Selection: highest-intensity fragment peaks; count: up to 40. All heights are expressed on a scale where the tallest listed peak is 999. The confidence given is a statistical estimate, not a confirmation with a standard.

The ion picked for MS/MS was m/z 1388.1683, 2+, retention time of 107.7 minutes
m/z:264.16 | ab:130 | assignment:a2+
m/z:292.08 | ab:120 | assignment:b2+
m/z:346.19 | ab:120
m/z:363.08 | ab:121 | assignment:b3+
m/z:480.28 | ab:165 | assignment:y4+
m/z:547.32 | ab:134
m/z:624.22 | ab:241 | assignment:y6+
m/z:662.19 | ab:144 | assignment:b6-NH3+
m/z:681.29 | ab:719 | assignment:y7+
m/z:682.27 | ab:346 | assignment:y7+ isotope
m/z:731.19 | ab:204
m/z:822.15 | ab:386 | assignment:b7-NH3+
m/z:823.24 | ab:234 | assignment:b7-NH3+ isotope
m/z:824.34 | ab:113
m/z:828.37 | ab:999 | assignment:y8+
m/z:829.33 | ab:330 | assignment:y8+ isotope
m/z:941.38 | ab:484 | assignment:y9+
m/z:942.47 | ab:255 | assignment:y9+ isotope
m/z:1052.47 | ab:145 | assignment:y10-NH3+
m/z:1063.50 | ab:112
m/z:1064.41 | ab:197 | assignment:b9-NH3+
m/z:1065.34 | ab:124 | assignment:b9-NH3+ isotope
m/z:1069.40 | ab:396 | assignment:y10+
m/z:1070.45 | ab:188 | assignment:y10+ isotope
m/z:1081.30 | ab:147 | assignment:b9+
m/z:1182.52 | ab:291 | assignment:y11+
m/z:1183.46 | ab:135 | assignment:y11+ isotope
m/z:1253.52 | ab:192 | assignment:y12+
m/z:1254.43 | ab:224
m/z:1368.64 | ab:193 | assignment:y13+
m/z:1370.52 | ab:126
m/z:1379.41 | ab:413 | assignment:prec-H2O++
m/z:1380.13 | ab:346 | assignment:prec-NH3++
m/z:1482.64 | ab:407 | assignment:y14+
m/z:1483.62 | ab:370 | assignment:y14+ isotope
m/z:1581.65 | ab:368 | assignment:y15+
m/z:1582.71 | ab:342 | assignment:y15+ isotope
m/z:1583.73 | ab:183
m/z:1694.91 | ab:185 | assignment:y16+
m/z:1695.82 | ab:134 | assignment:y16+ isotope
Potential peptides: {"QYASDNC[Carbamidomethyl]LEIVNDALQIFGGSGYLK": 0.99}
Mods: carbamidomethylation on C7 | Formula: C122H187N31O41S | Calculated mass: 2774.3221 Da | Mass error: -0.0 ppm | Intensity explained: 88% | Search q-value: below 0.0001 | From protein: Rubredoxin (HMPREF0389_01462, D6GTM4) | Residues: 321-345 | Protein's organism: Filifactor alocis

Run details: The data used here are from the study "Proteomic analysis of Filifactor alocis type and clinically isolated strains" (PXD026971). Sample species: Filifactor alocis. Experimental condition: material: cells; medium: fastidious anaerobe agar; time: 3 days; extract: tryptic digest (PreOmics iST). Digestion protease: trypsin. Fragment spectra were generated by HCD and measured on Orbitrap Fusion. Expect fragment mass errors of up to 0.5 m/z.